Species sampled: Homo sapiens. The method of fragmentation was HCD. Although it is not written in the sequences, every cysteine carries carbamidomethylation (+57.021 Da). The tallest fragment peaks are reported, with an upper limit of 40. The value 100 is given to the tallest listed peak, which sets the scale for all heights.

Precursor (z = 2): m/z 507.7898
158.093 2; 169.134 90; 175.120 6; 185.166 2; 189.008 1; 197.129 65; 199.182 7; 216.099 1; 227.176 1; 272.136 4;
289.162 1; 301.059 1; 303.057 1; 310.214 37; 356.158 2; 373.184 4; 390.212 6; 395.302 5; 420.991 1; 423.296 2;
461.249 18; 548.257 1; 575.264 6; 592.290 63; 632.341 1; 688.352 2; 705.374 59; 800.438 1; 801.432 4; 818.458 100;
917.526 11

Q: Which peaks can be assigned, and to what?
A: 158.093 is y1-NH3+ | 169.134 is a2+ | 175.120 is y1+ | 197.129 is b2+ | 199.182 is int LI-CO | 216.099 is int TN | 227.176 is int LI | 272.136 is y2-NH3+ | 289.162 is y2+ | 310.214 is b3+ | 373.184 is y3-NH3+ | 390.212 is y3+ | 395.302 is a4+ | 423.296 is b4+ | 461.249 is y4+ | 575.264 is y5-NH3+ | 592.290 is y5+ | 688.352 is y6-NH3+ | 705.374 is y6+ | 801.432 is y7-NH3+ | 818.458 is y7+ | 917.526 is y8+

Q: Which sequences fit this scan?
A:
  PVLIMATNR - fairly confident, 90%

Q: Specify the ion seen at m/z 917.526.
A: At m/z 917.526: y8+, corresponding to the last 8 residues (VLIMATNR), charge 1+.